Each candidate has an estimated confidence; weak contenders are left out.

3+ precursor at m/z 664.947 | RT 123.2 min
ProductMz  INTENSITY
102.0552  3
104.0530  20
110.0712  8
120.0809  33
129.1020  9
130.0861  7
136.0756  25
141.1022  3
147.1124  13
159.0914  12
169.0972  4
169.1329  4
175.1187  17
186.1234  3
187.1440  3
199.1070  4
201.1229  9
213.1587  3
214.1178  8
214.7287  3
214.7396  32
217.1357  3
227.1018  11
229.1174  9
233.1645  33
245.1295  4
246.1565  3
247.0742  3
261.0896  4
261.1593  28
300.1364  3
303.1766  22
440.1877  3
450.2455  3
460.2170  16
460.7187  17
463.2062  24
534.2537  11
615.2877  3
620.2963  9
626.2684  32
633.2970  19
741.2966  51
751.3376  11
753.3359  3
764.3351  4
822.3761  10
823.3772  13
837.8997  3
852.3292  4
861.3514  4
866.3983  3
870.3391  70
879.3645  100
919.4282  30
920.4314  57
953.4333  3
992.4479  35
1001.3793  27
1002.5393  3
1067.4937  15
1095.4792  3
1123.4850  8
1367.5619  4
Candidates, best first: {"EREFAMDLMEDYC[Carbamidomethyl]GAR": "high"}
Modifications: carbamidomethylation on C13
Chemical formula: C82H125N23O29S3
Monoisotopic mass: 1991.8176 Da
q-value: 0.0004
Order not shown by the fragments: E1-A5
Fragment matches:
a1: 102.0552
imm. M: 104.0530
imm. F: 120.0809
imm. Y: 136.0756
y1: 175.1187
DL-CO internal: 201.1229
LM-CO internal: 217.1357
DL internal: 229.1174
LM internal: 245.1295
y2: 246.1565
MD internal: 247.0742
ME internal: 261.0896
y3: 303.1766
b7++: 440.1877
y4: 463.2062
b5-H2O: 615.2877
y5: 626.2684
b5: 633.2970
y6: 741.2966
b6: 764.3351
y7-H2O: 852.3292
b7-H2O: 861.3514
y7: 870.3391
b7: 879.3645
b8: 992.4479
y8: 1001.3793
b9: 1123.4850
b11: 1367.5619

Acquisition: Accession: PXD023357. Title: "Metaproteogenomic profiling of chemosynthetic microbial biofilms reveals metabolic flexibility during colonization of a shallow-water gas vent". The sample: organism: microbial mat metagenome (Epsilon- and Gammaproteobacteria); material: filamentous microbial biofilm; setting: shallow-water marine gas vent, about 3 m depth; extract: total protein, Laemmli buffer and urea, in-gel trypsin digest; method: label-free nanoLC-MS/MS, C18, Q Exactive HF, data-dependent acquisition. The protein sample was treated with trypsin for digestion.